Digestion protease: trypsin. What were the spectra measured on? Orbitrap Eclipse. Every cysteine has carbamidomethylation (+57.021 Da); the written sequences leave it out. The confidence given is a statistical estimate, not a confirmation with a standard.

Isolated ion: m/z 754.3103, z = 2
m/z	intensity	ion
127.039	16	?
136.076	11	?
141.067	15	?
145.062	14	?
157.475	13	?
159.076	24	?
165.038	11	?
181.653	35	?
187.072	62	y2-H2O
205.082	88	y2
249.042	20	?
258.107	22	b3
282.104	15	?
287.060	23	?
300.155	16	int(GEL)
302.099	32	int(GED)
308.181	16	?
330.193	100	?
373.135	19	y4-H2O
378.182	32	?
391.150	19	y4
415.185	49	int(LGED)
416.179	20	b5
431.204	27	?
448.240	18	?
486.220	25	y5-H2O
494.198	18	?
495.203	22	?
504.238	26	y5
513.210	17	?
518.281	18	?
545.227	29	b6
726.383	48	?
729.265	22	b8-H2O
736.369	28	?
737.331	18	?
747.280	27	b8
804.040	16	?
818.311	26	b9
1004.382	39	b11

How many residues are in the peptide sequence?
It contains 16 residues.

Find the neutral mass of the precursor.
Computed: 1506.606 Da. Method: (m/z − 1.00728) × 2.

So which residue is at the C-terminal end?
A, that is, alanine.

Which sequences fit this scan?
AADSAESDAGELGEDA - 0.90

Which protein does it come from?
Probable conserved Mce associated membrane protein (Rv0175, O07419), residues 22 to 37.

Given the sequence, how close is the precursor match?
The theoretical value, m/z 754.3052, yields a relative error of +6.8 ppm.